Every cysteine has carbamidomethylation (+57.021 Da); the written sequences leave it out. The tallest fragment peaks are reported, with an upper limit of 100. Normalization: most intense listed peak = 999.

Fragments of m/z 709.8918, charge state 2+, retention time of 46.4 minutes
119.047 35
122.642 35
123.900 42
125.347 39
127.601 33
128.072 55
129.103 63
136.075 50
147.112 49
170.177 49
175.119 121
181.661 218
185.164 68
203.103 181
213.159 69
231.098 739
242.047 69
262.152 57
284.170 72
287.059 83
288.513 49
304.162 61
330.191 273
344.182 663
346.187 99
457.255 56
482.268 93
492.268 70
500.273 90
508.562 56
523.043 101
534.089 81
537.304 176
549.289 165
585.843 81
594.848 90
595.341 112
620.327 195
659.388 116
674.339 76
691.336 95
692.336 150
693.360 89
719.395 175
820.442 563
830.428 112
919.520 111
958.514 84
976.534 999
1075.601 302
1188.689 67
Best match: TELVGVTVAGHAHK (99%)
Modifications: none; Calculated mass: 1417.7678 Da; Precursor mass error: +0.9 ppm; Bond coverage: 11 of 13; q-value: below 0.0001; Source protein: Large ribosomal subunit protein bL32 (rpmF, P9WH99); Location: 25-38; Species: Mycobacterium tuberculosis
Annotated peaks: y10+ at 976.534 | b2+ at 231.098 | b3+ at 344.182 | y8+ at 820.442 | y11+ at 1075.601 | y6+ at 620.327 | a2+ at 203.103 | y7+ at 719.395 | y5+ at 549.289 | y9+ at 919.520 | y12++ at 594.848 | b5+ at 500.273 | y10-H2O+ at 958.514 | y12-H2O++ at 585.843 | y2+ at 284.170 | y4+ at 492.268 | internal LV at 213.159 | internal LV-CO at 185.164 | y12+ at 1188.689 | y1-H2O+ at 129.103 | y1+ at 147.112

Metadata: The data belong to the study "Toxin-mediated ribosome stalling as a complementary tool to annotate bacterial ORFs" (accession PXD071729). Sample origin: Mycobacterium tuberculosis H37Rv. Cleaved with trypsin. The experiment used Orbitrap Eclipse as its mass spectrometer.